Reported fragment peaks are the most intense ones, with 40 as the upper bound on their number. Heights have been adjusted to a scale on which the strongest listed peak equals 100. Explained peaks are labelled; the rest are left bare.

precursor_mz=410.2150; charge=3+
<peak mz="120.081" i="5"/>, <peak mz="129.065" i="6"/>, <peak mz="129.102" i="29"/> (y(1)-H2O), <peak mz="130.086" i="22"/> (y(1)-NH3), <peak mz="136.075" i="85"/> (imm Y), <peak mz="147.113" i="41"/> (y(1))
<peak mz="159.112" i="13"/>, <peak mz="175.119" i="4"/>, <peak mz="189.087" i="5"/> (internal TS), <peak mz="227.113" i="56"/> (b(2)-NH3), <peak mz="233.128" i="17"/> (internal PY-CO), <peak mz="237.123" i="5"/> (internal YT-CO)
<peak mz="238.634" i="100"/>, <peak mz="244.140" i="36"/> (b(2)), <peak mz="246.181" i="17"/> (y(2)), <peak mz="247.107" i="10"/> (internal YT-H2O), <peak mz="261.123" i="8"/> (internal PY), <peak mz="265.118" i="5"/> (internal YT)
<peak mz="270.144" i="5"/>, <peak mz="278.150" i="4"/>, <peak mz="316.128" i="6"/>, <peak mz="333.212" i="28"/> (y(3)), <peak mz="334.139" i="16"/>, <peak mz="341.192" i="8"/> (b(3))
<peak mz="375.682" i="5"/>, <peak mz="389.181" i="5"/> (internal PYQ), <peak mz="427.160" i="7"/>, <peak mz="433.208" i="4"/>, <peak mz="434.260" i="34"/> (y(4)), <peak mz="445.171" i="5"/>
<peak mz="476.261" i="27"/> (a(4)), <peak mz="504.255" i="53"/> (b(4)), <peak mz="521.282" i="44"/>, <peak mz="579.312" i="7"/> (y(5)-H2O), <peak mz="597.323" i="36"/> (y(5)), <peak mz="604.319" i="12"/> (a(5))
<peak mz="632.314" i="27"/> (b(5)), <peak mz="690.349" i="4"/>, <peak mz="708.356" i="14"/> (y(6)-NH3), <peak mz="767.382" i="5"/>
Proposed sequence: SRPYQYTSVK, 99%
Precursor error: -1.3 ppm | Matched intensity: 72% | Cleavages seen: 8 of 9 | Neutral mass: 1227.623 Da | Order taken from the database: S1-R2

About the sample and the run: Organism: Marchantia polymorpha. The proteins were cleaved with trypsin. Tandem mass spectra were obtained on Orbitrap Exploris 480 by means of HCD fragmentation.